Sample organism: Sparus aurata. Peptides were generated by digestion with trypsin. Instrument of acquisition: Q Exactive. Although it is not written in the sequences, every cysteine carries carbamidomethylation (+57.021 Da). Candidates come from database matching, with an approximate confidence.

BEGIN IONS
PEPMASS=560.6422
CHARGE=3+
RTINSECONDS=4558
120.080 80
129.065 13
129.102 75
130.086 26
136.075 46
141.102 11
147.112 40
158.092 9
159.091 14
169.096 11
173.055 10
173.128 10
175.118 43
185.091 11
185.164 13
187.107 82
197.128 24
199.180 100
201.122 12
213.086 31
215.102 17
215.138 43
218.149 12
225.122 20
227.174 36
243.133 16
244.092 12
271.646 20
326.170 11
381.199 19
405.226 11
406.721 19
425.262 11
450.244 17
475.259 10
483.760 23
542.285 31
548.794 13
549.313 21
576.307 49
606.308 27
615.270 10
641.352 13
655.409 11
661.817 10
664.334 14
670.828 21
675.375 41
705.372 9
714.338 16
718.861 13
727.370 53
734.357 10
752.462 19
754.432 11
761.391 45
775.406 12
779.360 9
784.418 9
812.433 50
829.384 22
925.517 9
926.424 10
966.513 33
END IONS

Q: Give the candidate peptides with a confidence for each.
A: IILEDGNLHVTSGVGR
P(correct): 99%
Lower-ranked matches: -

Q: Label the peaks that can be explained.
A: [(158.09, "y1-NH3"), (175.12, "y1"), (199.18, "a2"), (227.17, "b2"), (406.72, "y8^2+"), (475.26, "y5"), (548.79, "y11^2+"), (576.31, "y6"), (606.31, "y12^2+"), (641.35, "b6"), (661.82, "y13-H2O^2+"), (670.83, "y13^2+"), (675.38, "y7"), (718.86, "y14-NH3^2+"), (727.37, "y14^2+"), (775.41, "y15-NH3^2+"), (812.43, "y8"), (925.52, "y9")]